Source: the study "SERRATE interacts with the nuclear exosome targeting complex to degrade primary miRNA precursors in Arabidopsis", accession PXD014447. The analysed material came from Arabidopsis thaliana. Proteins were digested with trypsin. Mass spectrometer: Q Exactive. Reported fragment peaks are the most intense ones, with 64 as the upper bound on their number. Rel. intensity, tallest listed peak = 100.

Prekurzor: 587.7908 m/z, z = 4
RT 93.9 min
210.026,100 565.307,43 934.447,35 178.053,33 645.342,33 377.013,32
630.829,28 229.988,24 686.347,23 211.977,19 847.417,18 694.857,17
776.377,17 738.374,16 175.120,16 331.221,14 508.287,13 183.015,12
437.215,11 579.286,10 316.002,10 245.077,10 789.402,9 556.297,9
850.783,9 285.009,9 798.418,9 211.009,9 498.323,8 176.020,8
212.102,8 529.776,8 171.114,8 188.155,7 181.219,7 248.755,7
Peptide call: YKVHDETSQMNSINAAIDRR
Estimated confidence: fairly high
Modifications: none
Elemental formula: C97H158N32O34S
Error: +0.1 ppm
Backbone bonds with an ion: 7 of 19
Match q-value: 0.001
Protein match: Protein SUPPRESSOR OF FRI 4 (SUF4, Q9C5G0)
Location: 336-355
Protein's organism: Arabidopsis thaliana
Neutral mass: 2347.134 Da
Stretches of unproven order: Y1-T7, S12-D18
Annotation:
565.307	y10++
630.829	y11++
686.347	y12-NH3++
694.857	y12++
738.374	y13++
175.120	y1
331.221	y2
508.287	y9++
437.215	b7++
556.297	y10-H2O++
798.418	y7-NH3